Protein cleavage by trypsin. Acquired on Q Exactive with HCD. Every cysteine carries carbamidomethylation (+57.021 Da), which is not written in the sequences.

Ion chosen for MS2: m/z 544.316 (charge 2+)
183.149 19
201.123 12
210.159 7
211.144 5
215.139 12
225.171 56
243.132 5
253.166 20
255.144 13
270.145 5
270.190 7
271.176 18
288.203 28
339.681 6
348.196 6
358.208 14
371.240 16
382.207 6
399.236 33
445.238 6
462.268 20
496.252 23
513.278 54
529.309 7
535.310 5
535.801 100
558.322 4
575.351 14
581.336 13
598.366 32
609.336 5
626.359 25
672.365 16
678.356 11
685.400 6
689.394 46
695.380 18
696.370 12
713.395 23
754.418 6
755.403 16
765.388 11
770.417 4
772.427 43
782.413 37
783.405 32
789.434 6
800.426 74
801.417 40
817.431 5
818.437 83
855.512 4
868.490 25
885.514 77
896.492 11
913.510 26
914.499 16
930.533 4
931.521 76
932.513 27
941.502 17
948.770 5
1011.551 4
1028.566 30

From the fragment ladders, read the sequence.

The precursor at m/z 544.316, charge 2+, has a neutral mass of 1086.617 Da.

Take water plus a proton (19.018) as the start and read the y series from the C-terminus:
y2 288.203: +269.185 = a gap that fits L/I + R (order open)
y4 462.268: +174.065 = perhaps S + S
y5 575.351: +113.083 = L/I
y6 689.394: +114.043 = N
y7 818.437: +129.043 = E
y8 931.521: +113.084 = L/I
Difference between MH+ and the last y ion: 156.10 = R

With a proton (1.007) as the starting point, the b ladder from the N-terminus reads:
b2 270.190: +269.183 = a gap that fits L/I + R (order open)
b3 399.236: +129.046 = E
b4 513.278: +114.042 = N
b5 626.359: +113.081 = L/I
b6 713.395: +87.036 = S
b7 800.426: +87.031 = S
b8 913.510: +113.084 = L/I
Gap from the last b ion to MH+ - H2O: 156.10 = R

The peptide in the match is RLENLSSLR, at 1086.615 Da by calculation. Caveat: nothing in these steps tells L from I.

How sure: 99%
Assigned peaks:
- internal-LS, 201.123
- internal-LE-CO, 215.139
- internal-LE, 243.132
- b2-NH3, 253.166
- b2, 270.190
- y2-NH3, 271.176
- y2, 288.203
- b6-H2O²⁺, 348.196
- y3-NH3, 358.208
- a3, 371.240
- b3-NH3, 382.207
- b3, 399.236
- y4-NH3, 445.238
- y4, 462.268
- b4-NH3, 496.252
- b4, 513.278
- prec-H2O²⁺, 535.310
- prec-NH3²⁺, 535.801
- y5-NH3, 558.322
- y5, 575.351
- a5, 598.366
- b5-NH3, 609.336
- b5, 626.359
- y6-NH3, 672.365
- a6, 685.400
- y6, 689.394
- b6-H2O, 695.380
- b6-NH3, 696.370
- b6, 713.395
- a7, 772.427
- b7-H2O, 782.413
- b7-NH3, 783.405
- b7, 800.426
- y7-NH3, 801.417
- y7, 818.437
- a8, 885.514
- b8, 913.510
- y8-NH3, 914.499
- y8, 931.521